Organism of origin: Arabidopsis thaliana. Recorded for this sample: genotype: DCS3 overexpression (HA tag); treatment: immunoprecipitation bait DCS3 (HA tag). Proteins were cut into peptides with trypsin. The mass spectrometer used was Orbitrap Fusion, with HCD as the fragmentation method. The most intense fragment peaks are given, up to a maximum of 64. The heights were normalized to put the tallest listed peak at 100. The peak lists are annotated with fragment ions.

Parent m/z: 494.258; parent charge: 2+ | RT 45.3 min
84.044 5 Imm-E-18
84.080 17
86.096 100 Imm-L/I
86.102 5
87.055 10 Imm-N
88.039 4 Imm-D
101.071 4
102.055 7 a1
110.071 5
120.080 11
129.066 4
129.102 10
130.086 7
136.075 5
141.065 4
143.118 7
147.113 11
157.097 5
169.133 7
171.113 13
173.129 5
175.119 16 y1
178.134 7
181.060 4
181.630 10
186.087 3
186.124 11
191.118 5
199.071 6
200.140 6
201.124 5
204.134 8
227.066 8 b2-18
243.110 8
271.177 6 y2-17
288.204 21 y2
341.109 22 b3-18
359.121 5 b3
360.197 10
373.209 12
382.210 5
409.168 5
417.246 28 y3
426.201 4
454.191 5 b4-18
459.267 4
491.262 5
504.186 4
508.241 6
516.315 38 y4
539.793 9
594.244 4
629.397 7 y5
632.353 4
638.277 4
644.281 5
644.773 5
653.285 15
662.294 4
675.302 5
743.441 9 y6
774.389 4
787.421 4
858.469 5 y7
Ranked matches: {"EDNLVEIR": "99%"}
Chemical formula: C41H70N12O16; Calculated mass: 986.5033 Da; Bond coverage: 7 of 7; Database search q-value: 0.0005